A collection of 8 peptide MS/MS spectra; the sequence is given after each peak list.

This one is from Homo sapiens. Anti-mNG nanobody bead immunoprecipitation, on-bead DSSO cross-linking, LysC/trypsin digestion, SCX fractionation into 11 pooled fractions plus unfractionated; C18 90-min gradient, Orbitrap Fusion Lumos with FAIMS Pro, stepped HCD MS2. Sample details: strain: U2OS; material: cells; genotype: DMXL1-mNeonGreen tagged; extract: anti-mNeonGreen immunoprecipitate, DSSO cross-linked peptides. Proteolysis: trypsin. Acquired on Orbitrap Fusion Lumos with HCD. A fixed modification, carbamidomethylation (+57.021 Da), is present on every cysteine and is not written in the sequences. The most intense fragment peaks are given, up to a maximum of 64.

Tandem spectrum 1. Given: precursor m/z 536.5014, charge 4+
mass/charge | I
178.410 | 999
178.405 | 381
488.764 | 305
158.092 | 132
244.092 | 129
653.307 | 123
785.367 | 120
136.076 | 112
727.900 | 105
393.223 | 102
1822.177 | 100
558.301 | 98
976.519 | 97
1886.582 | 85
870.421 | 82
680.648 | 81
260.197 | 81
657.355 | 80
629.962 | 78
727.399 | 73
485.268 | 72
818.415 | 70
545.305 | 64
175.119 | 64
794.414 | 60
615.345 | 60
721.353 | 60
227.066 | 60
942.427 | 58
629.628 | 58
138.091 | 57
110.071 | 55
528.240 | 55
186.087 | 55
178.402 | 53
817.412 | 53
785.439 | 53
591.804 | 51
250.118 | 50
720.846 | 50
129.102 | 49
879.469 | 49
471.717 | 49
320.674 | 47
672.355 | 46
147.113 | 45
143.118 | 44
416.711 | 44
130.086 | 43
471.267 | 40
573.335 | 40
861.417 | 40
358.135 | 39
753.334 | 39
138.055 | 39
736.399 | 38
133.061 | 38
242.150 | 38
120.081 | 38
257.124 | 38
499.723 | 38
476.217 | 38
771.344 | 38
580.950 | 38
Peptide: NAAM[Oxidation]GLEEETHAHYIDVAR [0.99]
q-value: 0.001 | Taxon: Homo sapiens
Peak identities:
a2	158.092
y17^3+	653.307
y13^2+	785.367
imm Y	136.076
y15^2+	870.421
y16^3+ isotope	629.962
y1	175.119
y12^2+ isotope	721.353
y16^3+	629.628
imm H	110.071
b2	186.087
y10^2+	591.804
y12^2+	720.846
y5	573.335
y15-H2O^2+	861.417
y6	736.399
b3	257.124

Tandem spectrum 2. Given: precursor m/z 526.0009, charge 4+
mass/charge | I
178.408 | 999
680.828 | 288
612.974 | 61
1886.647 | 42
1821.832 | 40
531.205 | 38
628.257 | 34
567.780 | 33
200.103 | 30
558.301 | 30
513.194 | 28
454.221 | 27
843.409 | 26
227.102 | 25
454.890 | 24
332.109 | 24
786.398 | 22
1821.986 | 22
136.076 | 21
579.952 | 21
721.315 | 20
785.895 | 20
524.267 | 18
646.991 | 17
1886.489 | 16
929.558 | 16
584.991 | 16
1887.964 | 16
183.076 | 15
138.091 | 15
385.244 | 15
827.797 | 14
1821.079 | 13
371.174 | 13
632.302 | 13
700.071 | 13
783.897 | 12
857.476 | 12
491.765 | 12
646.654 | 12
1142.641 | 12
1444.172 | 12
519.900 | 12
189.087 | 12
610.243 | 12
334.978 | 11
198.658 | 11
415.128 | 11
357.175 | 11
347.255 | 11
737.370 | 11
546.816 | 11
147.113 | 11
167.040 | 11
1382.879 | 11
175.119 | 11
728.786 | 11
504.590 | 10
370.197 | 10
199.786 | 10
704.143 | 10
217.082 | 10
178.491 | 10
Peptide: AQSEDPLPELHEDLHNEK [0.90]
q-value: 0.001 | Taxon: Homo sapiens
Peak identities:
y11^2+	680.828
b5	531.205
b6	628.257
y9^2+	567.780
b2	200.103
b5-H2O	513.194
y11^3+	454.221
y14^2+	843.409
internal SED	332.109
y13^2+ isotope	786.398
internal PELHED	721.315
y13^2+	785.895
y13^3+	524.267
b2-NH3	183.076
y10^2+	632.302
b6-H2O	610.243
y12^2+	737.370
y1	147.113

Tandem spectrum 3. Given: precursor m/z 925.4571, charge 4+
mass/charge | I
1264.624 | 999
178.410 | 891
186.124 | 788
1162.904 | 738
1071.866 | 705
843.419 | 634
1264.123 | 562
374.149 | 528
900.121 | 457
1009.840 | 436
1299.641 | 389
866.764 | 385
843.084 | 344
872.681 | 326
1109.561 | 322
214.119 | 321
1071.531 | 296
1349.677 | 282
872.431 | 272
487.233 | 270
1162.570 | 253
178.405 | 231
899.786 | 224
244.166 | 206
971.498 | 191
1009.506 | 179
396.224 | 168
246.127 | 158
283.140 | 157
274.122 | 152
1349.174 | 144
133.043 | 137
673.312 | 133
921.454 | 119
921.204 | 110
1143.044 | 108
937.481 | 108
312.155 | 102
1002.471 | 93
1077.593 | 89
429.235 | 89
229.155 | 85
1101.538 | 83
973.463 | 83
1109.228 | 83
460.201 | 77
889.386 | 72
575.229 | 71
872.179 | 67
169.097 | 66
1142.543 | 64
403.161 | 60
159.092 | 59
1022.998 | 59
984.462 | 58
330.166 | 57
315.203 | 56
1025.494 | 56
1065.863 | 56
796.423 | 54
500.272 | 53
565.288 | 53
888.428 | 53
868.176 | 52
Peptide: NVCLWDTLVAPANSLVHAFTCHDSGATVLAYAPK [0.90]
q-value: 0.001 | Taxon: Homo sapiens
Peak identities:
y24^2+ isotope	1264.624
a2	186.124
y32^3+ isotope	1162.904
y30^3+ isotope	1071.866
y24^3+ isotope	843.419
y24^2+	1264.123
b3	374.149
y26^3+ isotope	900.121
y29^3+ isotope	1009.840
y25^2+	1299.641
y25^3+	866.764
y24^3+	843.084
b2	214.119
y30^3+	1071.531
y26^2+ isotope	1349.677
b4	487.233
y32^3+	1162.570
y26^3+	899.786
y2	244.166
y29^3+	1009.506
internal CL-CO	246.127
internal PAN	283.140
internal CL	274.122
y26^2+	1349.174
imm C(cam)	133.043
b5	673.312
prec-NH3^4+ isotope	921.454
prec-NH3^4+	921.204
y27^3+	937.481
internal DTL-H2O	312.155
b8	1002.471
y11	1077.593
internal DTLV	429.235
b9	1101.538
y18^2+	973.463
y31^3+	1109.228
internal CLW	460.201
b7	889.386
internal CLWD	575.229
y32^4+	872.179
internal AP	169.097
internal WDT	403.161
imm W	159.092
y19^2+	1022.998
b8-H2O	984.462
internal DTL	330.166
y3	315.203

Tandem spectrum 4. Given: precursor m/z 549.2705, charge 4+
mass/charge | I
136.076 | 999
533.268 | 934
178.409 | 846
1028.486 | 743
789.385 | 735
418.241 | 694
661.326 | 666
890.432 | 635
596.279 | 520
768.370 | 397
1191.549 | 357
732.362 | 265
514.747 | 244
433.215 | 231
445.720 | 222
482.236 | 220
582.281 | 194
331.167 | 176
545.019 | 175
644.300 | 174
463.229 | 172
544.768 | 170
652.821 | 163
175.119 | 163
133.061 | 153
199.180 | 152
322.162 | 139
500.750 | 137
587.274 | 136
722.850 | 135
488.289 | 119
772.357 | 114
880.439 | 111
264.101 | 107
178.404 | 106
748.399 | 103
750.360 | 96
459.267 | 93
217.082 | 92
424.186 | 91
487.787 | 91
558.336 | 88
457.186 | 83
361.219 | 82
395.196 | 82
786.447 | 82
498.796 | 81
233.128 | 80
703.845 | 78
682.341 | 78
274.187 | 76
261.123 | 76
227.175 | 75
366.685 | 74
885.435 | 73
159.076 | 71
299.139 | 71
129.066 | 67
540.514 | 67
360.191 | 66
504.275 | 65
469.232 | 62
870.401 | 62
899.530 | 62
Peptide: MTSHPTLPYYLTGAQDGSVR [0.99]
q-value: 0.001 | Taxon: Homo sapiens
Peak identities:
imm Y	136.076
y5	533.268
b9	1028.486
y8	789.385
y4	418.241
y6	661.326
y9	890.432
b10^2+	596.279
b7	768.370
b10	1191.549
y7	732.362
b9^2+	514.747
b8^2+	433.215
y9^2+	445.720
y6^2+	331.167
prec-NH3^4+	545.019
y6-NH3	644.300
prec-H2O^4+	544.768
b11^2+	652.821
y1	175.119
y6-H2O^2+	322.162
b10-H2O^2+	587.274
b13-H2O^2+	722.850
y8-NH3	772.357
b7-H2O	750.360
internal PYY	424.186
b4	457.186
y3	361.219
y8^2+	395.196
internal PY-CO	233.128
y2	274.187
internal PY	261.123
y7^2+	366.685
internal TG	159.076
internal GA	129.066

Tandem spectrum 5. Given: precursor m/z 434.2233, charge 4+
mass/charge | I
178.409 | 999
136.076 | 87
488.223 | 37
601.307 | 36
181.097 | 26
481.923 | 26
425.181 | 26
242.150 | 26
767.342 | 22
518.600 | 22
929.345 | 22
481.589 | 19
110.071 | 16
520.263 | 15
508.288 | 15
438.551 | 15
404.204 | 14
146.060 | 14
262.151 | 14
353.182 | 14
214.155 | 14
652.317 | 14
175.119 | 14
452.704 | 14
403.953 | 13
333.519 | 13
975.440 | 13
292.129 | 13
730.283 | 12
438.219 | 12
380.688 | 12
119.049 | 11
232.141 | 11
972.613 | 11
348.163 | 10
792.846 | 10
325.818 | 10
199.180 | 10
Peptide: YQLQLLAHDGPHEGR [0.99]
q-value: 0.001 | Taxon: Homo sapiens
Peak identities:
imm Y	136.076
y9^2+	488.223
y11^2+	601.307
y3^2+	181.097
y13^3+ isotope	481.923
y7	767.342
y13^3+	481.589
imm H	110.071
y6	652.317
y1	175.119
y8^2+	452.704
y9	975.440
b2	292.129
y2	232.141
y9^3+	325.818

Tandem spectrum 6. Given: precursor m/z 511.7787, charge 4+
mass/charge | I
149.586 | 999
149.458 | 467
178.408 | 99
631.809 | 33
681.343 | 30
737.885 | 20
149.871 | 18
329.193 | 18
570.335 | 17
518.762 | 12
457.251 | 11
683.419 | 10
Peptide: RREPEEPAAPEVLLQPGR [0.90]
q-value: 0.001 | Taxon: Homo sapiens
Peak identities:
b11^2+	631.809
b12^2+	681.343
b13^2+	737.885
y3	329.193
y5	570.335
b9^2+	518.762
y4	457.251
y6	683.419

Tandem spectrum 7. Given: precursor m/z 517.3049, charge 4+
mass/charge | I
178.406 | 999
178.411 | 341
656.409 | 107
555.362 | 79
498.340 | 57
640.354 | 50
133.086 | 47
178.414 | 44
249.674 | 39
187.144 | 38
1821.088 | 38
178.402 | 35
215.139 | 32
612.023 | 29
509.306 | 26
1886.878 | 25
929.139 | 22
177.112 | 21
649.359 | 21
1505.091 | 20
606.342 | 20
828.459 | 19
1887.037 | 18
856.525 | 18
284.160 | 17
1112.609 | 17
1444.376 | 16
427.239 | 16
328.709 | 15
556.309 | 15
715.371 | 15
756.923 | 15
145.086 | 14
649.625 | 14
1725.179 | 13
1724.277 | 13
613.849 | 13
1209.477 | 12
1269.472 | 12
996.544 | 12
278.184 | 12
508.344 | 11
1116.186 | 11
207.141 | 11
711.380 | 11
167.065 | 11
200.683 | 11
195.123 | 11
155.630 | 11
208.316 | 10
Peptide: LTSADALRPSVVSITGPLIR [0.90]
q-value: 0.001 | Taxon: Homo sapiens
Peak identities:
y6	656.409
y5	555.362
y4	498.340
b13-H2O^2+	640.354
y4^2+	249.674
a2	187.144
b2	215.139
b13^2+	649.359
b8	828.459
y8	856.525
b3-H2O	284.160
y6^2+	328.709
b11^2+	556.309
y5^2+	278.184

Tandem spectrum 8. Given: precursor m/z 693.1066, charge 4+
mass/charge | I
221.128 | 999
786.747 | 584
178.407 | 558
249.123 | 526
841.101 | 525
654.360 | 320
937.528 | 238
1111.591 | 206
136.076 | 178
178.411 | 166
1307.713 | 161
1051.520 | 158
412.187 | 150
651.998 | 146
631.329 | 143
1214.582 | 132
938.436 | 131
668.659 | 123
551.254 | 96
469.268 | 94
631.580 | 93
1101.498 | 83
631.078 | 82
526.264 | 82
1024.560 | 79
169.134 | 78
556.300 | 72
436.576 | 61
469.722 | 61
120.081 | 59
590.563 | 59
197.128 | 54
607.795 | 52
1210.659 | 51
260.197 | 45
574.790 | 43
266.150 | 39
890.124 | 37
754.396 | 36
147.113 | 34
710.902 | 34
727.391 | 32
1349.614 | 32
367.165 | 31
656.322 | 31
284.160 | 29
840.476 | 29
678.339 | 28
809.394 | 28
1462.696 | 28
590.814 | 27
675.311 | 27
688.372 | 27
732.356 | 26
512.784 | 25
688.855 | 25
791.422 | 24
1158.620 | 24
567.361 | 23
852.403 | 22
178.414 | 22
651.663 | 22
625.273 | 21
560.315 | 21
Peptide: TFYPFAGHDLAELPVSSPLCHAVLK [0.99]
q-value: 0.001 | Taxon: Homo sapiens
Peak identities:
a2	221.128
y22^3+	786.747
b2	249.123
y23^3+	841.101
y12^2+	654.360
y8	937.528
y10	1111.591
imm Y	136.076
y12	1307.713
b3	412.187
y23^4+ isotope	631.329
y8^2+	469.268
y23^4+ 2nd isotope	631.580
y23^4+	631.078
y9	1024.560
internal PV-CO	169.134
y10^2+	556.300
y12^3+	436.576
imm F	120.081
internal PV	197.128
y11	1210.659
y2	260.197
internal PVS-H2O	266.150
y24^3+	890.124
y21^3+	754.396
y1	147.113
y13^2+	710.902
y6	727.391
b12	1349.614
internal PVS	284.160
y7	840.476
internal PLCHAV	678.339
b13	1462.696
b12^2+	675.311
y9^2+	512.784
prec-NH3^4+	688.855
y5	567.361
internal PFAGHD	625.273